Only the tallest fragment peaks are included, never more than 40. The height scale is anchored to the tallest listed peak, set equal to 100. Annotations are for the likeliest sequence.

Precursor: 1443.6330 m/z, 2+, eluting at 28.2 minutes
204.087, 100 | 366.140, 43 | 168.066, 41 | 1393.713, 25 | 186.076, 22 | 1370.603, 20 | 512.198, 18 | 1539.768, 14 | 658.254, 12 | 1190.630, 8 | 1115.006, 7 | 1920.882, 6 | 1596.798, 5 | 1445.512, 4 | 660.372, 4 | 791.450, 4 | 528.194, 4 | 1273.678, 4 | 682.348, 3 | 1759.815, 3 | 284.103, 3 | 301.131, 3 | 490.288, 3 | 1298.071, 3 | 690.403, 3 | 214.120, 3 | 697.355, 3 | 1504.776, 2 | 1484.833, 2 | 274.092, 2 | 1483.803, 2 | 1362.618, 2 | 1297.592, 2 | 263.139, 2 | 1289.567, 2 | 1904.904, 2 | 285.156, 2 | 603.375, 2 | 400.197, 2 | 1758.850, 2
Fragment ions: {"490.288": "y4", "603.375": "y5 +L", "690.403": "y6 +S", "791.450": "y7 +T", "301.131": "b2 +WN", "400.197": "b3 +V", "284.103": "b2-NH3", "168.066": "HexNAc-2H2O oxonium", "186.076": "HexNAc-H2O oxonium", "204.087": "HexNAc oxonium", "366.140": "HexHexNAc oxonium", "512.198": "HexHexNAcFuc oxonium", "528.194": "Hex2HexNAc oxonium", "697.355": "Y1^2", "1190.630": "Y0", "1393.713": "Y1", "1539.768": "Y1+Fuc", "1596.798": "Y2", "1758.850": "Y3", "1920.882": "Y4", "214.120": "internal NV"}
Suggested sequence: WNVTSLETLK carrying about 1696 Da of N-glycan of unsettled composition [0.90]

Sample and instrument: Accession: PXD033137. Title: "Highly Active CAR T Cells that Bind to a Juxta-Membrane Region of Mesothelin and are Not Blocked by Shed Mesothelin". Biological source: Homo sapiens. Shed MSLN isolated from ascites on an SS1P immunotoxin anti-MSLN affinity column (NHS-Sepharose), eluted at pH 3.0, fractionated, trypsin digested; LC-MS/MS on Orbitrap Fusion. Sample details: extract: anti-MSLN affinity-purified shed MSLN, trypsin digest; fraction: fraction 5. For digestion, trypsin was used. Note that the instrument was Orbitrap Fusion.